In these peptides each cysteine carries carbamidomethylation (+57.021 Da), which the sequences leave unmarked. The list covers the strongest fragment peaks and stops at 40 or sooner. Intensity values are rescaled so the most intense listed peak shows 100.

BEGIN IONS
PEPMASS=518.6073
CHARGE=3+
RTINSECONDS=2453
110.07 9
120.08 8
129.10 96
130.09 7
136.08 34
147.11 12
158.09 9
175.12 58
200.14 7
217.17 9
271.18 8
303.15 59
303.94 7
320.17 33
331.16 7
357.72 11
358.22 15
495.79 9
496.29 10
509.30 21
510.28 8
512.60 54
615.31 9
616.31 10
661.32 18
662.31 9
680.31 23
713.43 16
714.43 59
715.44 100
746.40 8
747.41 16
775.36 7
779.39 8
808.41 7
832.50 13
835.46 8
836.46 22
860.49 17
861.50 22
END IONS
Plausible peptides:
1. EFKEVLKSEETSK [very likely, 90%]
PTMs: none; Molecular formula: C68H112N16O25; Theoretical neutral mass: 1552.7985 Da; Intensity explained: 27%; From protein: Ubiquitin-conjugating enzyme E2 K (Ube2k, P61087); Location: 12-24; Species: Mus musculus
Fragment assignments: 120.08 -> F immonium, 129.10 -> y1-18, 130.09 -> y1-17, 147.11 -> y1, 512.60 -> p-18^3+, 615.31 -> b5-18, 662.31 -> y6-18, 680.31 -> y6, 746.40 -> b6, 808.41 -> y7

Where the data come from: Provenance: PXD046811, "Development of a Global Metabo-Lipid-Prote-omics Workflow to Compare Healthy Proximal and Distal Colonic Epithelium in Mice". Source species: Mus musculus. Conditions of this sample: genotype: wild type; health: healthy. The enzyme used for digestion was trypsin. Acquisition details: instrument Q Exactive HF-X, fragmentation HCD.